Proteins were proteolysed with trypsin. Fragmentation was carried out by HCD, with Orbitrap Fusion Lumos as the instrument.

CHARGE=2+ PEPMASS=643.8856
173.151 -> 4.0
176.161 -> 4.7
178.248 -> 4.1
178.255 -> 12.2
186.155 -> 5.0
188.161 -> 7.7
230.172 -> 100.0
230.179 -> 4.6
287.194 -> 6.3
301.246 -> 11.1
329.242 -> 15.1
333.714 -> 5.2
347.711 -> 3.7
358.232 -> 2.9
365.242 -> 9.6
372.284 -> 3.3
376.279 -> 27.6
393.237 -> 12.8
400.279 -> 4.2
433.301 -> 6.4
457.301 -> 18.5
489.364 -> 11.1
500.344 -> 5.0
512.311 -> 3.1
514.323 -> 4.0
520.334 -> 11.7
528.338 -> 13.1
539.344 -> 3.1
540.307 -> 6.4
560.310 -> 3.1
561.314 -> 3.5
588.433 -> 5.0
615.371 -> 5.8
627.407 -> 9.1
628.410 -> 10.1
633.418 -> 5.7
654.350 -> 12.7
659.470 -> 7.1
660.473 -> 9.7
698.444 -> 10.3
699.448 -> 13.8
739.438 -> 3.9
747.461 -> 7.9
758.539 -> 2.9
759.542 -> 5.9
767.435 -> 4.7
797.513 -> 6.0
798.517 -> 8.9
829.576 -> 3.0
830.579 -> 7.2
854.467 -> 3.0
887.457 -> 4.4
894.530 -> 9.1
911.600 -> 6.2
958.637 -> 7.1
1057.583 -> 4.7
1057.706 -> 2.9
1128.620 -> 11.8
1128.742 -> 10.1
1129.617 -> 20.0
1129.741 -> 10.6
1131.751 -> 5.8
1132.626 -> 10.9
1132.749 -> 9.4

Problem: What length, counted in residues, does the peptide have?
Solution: Its length is 7 residues.

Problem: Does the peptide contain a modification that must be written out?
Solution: Yes, the peptide has a TMT 6/10/11-plex tag on the N-terminus and a TMT 6/10/11-plex tag on K7.

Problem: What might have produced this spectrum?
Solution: [TMT6plex]-YFNLSGK[TMT6plex] - 0.99

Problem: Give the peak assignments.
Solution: cleaved tag (230.172), a1 (365.242), y1 (376.279), b1 (393.237), y2 (433.301), a2 (512.311), y3 (520.334), b2 (540.307), y4 (633.418), b3 (654.350), a4 (739.438), y5 (747.461), b4 (767.435), b5 (854.467), y6 (894.530)

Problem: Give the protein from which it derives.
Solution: Putative cell wall binding repeat 2-containing protein (Dhaf_1937, B8FR62), residues 2806 to 2812 (not unique: other genes encoding it, 1).

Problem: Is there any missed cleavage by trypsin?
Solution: The peptide contains none.

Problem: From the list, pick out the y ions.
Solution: y1, y2, y3, y4, y5 and y6.

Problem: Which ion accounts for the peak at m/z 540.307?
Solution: The ion b2 gives the peak at m/z 540.307; it corresponds to the first 2 residues (YF), charge 1+.